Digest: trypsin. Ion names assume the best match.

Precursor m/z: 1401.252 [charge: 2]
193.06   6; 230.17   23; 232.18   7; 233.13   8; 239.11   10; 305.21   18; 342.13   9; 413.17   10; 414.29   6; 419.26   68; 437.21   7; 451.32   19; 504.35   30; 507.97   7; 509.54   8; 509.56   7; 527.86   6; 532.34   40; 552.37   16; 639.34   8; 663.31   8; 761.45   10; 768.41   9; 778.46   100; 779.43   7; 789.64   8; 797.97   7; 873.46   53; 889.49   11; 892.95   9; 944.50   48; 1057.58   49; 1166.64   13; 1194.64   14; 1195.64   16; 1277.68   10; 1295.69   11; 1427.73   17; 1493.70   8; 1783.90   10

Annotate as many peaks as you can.
239.11 is HT internal, 305.21 is tag ion, 342.13 is PED internal, 413.17 is PEDA internal, 419.26 is b1, 437.21 is DAIH internal, 451.32 is y1, 504.35 is a2, 532.34 is b2, 552.37 is y2, 639.34 is b9-H2O^2+, 663.31 is PEDAIH internal, 778.46 is y4, 873.46 is b5, 889.49 is y5-NH3, 944.50 is b6, 1057.58 is b7, 1166.64 is a8, 1194.64 is b8, 1195.64 is b8 M+1, 1277.68 is b9-H2O, 1295.69 is b9

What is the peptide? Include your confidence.
(+304.21)-NLPEDAIHTMIENLQPETK(+304.21) (99%)